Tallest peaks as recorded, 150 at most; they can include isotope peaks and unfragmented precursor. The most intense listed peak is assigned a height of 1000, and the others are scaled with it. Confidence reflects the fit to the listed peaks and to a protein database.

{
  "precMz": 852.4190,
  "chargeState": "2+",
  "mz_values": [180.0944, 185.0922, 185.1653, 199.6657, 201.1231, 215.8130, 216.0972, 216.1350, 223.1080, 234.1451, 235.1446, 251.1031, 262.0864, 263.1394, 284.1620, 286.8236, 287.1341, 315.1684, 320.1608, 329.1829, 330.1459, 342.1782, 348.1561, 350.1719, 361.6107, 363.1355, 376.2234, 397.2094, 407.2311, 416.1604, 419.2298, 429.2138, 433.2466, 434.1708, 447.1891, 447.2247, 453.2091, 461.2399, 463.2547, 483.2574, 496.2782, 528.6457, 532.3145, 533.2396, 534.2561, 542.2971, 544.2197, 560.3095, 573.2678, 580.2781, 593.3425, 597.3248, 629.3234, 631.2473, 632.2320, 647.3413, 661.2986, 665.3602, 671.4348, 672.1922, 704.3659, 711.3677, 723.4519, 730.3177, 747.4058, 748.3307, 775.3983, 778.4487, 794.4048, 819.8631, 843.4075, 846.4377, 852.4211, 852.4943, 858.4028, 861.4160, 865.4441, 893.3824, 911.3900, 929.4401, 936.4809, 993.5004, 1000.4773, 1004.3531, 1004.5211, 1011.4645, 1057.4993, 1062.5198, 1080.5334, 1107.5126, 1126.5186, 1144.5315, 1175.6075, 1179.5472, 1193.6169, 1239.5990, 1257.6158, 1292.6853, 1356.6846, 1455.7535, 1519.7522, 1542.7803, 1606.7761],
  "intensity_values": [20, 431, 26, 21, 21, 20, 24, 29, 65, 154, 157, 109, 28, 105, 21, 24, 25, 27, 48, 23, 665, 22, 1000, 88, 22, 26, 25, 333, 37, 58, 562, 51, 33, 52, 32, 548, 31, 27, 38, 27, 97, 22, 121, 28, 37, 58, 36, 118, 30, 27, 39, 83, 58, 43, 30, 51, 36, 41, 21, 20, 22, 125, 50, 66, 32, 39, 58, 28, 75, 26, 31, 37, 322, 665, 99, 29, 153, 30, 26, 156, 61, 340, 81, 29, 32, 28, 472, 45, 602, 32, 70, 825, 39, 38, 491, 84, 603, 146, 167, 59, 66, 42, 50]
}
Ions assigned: 234.15 y2, 397.21 y3, 496.28 y4, 597.32 y5, 711.37 y6, 858.40 y7, 929.44 y8, 1000.48 y9, 1057.50 y10, 1144.53 y11, 1257.62 y12, 1356.68 y13, 1519.75 y14, 1606.78 y15, 185.09 b2, 348.16 b3, 447.22 b4, 560.31 b5, 647.34 b6, 704.37 b7, 775.40 b8, 846.44 b9, 1107.51 b11, 216.14 y2-H2O, 794.40 y7-CH4SO, 865.44 y8-CH4SO, 936.48 y9-CH4SO, 993.50 y10-CH4SO, 1080.53 y11-CH4SO, 1126.52 y11-H2O, 1193.62 y12-CH4SO, 1239.60 y12-H2O, 1292.69 y13-CH4SO, 1455.75 y14-CH4SO, 1542.78 y15-CH4SO, 330.15 b3-H2O, 429.21 b4-H2O, 542.30 b5-H2O, 320.16 a3, 419.23 a4, 532.31 a5, 747.41 a8, 843.41 precursor-H2O++, 852.42 precursor++, 201.12 LS internal, 216.10 NT internal, 223.11 SY-CO internal, 235.14 YV-CO internal, 251.10 SY internal, 262.09 M[+15.9949]N internal, 263.14 YV internal, 287.13 SGAA internal, 315.17 NTV internal, 329.18 LSGA internal, 350.17 SYV internal, 363.14 M[+15.9949]NT internal, 376.22 YVL internal, 434.17 AM[+15.9949]NT internal, 463.25 SYVL internal
Likeliest peptide: PSYVLSGAAM[+15.9949]NTVYSK (99%)
Modified residues: oxidation on M10
Molecular formula: C75H118N18O25S
Calculated monoisotopic mass: 1702.8236 Da
Precursor error: -0.1 ppm
Cleavages seen: 14 of 15
Protein: Multifunctional protein URA2 (URA2, P07259)

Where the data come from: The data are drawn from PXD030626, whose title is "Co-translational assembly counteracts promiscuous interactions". Sample: Saccharomyces cerevisiae. The study asks whether structural motifs in yeast nucleoporins drive co-translational assembly of nuclear pore subcomplexes. Quantitative mass spectrometry of StrepII-tagged Nsp1 pull-downs compared complex composition between Nup57 wild-type and Nup57 mutant strains (alpha-beta domain deletion and CCS1 chimeras with Nup82). Sample conditions: material: affinity pull-down eluate. Proteins were digested with trypsin. The spectra were recorded on Orbitrap Fusion Lumos. Fragment peaks have been charge-reduced to 1+ wherever their charge could be determined.